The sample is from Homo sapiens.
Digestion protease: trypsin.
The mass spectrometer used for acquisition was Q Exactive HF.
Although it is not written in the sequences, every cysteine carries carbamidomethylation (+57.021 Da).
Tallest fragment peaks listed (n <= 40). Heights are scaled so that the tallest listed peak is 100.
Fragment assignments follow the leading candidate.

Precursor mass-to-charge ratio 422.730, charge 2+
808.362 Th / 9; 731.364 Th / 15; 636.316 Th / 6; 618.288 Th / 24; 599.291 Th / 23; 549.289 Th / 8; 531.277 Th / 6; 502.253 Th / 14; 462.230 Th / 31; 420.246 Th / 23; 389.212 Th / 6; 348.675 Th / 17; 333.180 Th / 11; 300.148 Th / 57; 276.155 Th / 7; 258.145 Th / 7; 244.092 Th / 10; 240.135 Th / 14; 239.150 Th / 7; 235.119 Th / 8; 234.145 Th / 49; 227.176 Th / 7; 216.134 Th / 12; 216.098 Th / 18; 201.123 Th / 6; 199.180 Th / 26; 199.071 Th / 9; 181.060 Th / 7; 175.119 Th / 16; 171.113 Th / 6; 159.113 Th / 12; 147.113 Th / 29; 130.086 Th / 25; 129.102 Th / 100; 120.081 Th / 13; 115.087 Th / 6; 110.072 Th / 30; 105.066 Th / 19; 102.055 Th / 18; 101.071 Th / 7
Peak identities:
| m/z | ion |
|---|---|
| 101.071 | imm Q |
| 129.102 | y1-H2O |
| 130.086 | y1-NH3 |
| 147.113 | y1 |
| 199.180 | a2 |
| 227.176 | b2 |
| 389.212 | y3 |
| 618.288 | y5 |
| 731.364 | y6 |
Putative peptide: ILNDQNK (confidence 95%)
Monoisotopic mass: 843.4450 Da; Bonds covered: 4 of 6; Taxon: Homo sapiens; Observed mass: 843.445 Da